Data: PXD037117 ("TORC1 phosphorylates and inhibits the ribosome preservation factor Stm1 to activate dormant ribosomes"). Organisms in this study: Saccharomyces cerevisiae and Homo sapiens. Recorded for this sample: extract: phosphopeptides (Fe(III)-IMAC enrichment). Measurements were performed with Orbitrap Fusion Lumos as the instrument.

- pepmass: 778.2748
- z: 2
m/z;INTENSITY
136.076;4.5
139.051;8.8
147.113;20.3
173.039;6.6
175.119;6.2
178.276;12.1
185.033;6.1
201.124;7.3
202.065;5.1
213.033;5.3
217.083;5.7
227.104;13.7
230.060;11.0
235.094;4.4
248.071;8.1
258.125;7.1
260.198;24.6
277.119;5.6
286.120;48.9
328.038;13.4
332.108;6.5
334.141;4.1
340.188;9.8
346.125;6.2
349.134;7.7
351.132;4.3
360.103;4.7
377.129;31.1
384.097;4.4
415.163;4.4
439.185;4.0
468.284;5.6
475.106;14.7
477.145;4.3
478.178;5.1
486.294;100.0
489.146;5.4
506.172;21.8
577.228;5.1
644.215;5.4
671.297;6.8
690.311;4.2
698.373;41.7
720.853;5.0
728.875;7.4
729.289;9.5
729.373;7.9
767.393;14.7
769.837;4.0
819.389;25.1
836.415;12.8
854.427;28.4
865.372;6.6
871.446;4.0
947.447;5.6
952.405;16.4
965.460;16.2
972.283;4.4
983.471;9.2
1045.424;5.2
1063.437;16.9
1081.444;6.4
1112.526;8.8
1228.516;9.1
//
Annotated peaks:
  147.113 y1+
  260.198 y2+
  486.294 y4+
  698.373 y6+
  865.372 y7+
  952.405 y8+
  1081.444 y9+
  1228.516 y10+
  328.038 b2+
  475.106 b3+
  468.284 y4-H2O+
  767.393 y7-H3PO4+
  854.427 y8-H3PO4+
  983.471 y9-H3PO4+
  1063.437 y9-H2O+
  230.060 b2-H3PO4+
  377.129 b3-H3PO4+
  506.172 b4-H3PO4+
  972.283 b8-H3PO4+
  729.289 precursor-H3PO4++
  217.083 internal ES
  227.104 internal PE
  277.119 internal FE
  340.188 internal PEL
  439.185 internal PDPE
  477.145 internal S(+79.97)PDP
First choice: S(+79.97)C(+57.02)FESS(+79.97)PDPELK
Match probability: 99%
Mods: phosphorylation on S1, carbamidomethylation on C2 and phosphorylation on S6
Calculated monoisotopic mass: 1554.5351 Da
Intensity explained: 59%
Backbone bonds with an ion: 8 of 11
Neutral mass: 1554.535 Da